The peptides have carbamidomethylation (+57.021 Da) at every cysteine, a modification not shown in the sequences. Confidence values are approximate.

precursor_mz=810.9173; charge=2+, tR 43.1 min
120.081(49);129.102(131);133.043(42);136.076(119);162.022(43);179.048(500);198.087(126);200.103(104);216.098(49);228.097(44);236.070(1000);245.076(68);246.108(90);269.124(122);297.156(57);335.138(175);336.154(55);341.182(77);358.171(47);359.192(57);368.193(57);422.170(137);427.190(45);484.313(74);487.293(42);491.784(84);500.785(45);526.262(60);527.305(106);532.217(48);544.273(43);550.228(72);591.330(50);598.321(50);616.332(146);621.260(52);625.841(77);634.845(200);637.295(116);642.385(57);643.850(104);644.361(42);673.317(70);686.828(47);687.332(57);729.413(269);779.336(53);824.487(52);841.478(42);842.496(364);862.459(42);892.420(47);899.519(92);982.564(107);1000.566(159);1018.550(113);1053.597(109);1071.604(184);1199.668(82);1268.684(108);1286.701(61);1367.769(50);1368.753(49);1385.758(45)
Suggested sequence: SGTIKEILGTAQSVGC (almost certain, 99%)
Modified residues: only the fixed ones | Calculated monoisotopic mass: 1619.8189 Da | Error: +0.7 ppm | Explained intensity: 76% | Bonds covered: 12 of 15 | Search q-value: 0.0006 | Protein match: Large ribosomal subunit protein uL11 (RPL12, P30050) | Position in protein: 126-141 | Species: Homo sapiens | Measured neutral mass: 1619.820 Da | Cleavage: one end was not made by the enzyme
Fragment annotation: 133.043 [immonium C(cam)] | 179.048 [y1] | 198.087 [internal-QS-H2O] | 200.103 [internal-AQ] | 216.098 [internal-QS] | 228.097 [b3-H2O] | 236.070 [y2] | 246.108 [b3] | 335.138 [y3] | 341.182 [b4-H2O] | 358.171 [internal-GTAQ] | 359.192 [b4] | 422.170 [y4] | 484.313 [internal-IKEI] | 491.784 [b10-H2O^2+] | 500.785 [b10^2+] | 527.305 [b11-H2O^2+] | 532.217 [y5-H2O] | 550.228 [y5] | 591.330 [b12-H2O^2+] | 598.321 [b6-H2O] | 616.332 [b6] | 621.260 [y6] | 634.845 [b13-H2O^2+] | 643.850 [b13^2+] | 729.413 [b7] | 779.336 [y8] | 824.487 [b8-H2O] | 842.496 [b8] | 892.420 [y9] | 899.519 [b9] | 982.564 [b10-H2O] | 1000.566 [b10] | 1053.597 [b11-H2O] | 1071.604 [b11] | 1199.668 [b12] | 1268.684 [b13-H2O] | 1286.701 [b13] | 1385.758 [b14]

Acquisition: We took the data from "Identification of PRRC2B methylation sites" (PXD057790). The sample originates from Homo sapiens. Experimental condition: strain: HEK 293T; extract: chymotrypsin digest. enzyme=chymotrypsin. The instrument in this experiment was Q Exactive; ions were fragmented by HCD.